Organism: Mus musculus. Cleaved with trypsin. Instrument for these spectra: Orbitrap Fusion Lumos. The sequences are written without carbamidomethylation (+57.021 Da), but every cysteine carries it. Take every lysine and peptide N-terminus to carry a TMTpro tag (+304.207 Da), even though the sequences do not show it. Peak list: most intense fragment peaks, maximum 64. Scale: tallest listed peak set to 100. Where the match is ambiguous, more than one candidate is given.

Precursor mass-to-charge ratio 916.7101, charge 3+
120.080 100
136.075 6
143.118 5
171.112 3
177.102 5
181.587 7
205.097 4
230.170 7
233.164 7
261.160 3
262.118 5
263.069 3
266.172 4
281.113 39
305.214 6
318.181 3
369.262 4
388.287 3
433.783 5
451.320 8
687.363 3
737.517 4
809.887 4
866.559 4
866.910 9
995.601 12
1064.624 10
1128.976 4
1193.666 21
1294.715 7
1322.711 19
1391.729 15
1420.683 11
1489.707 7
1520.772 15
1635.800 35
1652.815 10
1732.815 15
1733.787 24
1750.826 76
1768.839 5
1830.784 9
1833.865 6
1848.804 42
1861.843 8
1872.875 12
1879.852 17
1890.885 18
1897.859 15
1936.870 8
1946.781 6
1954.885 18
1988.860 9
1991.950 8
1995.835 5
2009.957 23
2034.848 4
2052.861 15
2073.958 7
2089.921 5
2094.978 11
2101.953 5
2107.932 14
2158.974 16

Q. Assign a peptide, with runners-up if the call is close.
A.
  KEES[Phospho]EES[Phospho]EDDM[Oxidation]GFGLFD 99%

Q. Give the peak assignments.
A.
120.080,imm F
143.118,int. GL-CO
171.112,int. GL
177.102,int. GF-CO
205.097,int. GF
233.164,int. LF-CO
261.160,int. LF
262.118,int. GFG
263.069,int. DM[Oxidation]
281.113,y2
305.214,cleaved tag
318.181,int. FGL
369.262,b1++
433.783,b2++
737.517,b1
866.559,b2
995.601,b3
1064.624,b4-H3PO4
1128.976,b14-H3PO4++
1193.666,b5-H3PO4
1322.711,b6-H3PO4
1420.683,b6
1489.707,b7-H3PO4
1733.787,b9-H3PO4
1848.804,b10-H3PO4
1946.781,b10
1995.835,b11-H3PO4
2052.861,b12-H3PO4

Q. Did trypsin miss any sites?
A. 1 in total, after K1.